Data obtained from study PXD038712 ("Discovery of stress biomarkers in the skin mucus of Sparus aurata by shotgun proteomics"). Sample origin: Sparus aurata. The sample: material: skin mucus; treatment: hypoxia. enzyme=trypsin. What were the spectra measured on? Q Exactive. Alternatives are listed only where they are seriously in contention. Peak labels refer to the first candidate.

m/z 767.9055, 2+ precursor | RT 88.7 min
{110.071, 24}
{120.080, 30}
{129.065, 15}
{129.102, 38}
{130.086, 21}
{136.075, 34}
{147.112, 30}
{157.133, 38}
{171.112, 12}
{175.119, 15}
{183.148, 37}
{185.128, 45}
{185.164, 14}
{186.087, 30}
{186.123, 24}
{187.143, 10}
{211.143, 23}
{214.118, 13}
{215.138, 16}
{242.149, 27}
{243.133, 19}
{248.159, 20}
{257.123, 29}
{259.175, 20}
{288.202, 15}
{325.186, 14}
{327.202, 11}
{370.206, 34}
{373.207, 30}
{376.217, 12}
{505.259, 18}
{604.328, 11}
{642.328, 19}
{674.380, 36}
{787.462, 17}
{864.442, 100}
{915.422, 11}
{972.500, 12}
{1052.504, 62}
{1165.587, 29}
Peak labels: {"147.112": "y1 +K", "376.217": "y4 +ASA", "505.259": "y5 +E", "604.328": "y6 +V", "864.442": "y8 +PY", "1052.504": "y10 +GM", "1165.587": "y11 +L", "185.128": "b2 +LA", "242.149": "b3 +G", "370.206": "b4 +Q", "129.102": "y1-H2O", "130.086": "y1-NH3", "157.133": "a2", "129.065": "internal AG", "171.112": "internal LG", "186.087": "internal GQ", "257.123": "internal AGQ", "136.075": "immonium Y"}
Best hit: LAGQLGMPYVEASAK - 90%
Modifications: none
From protein: Si:dkey-34d22.2 (rab42b, A0A671WKE2)
Position in protein: 144-158
Species: Sparus aurata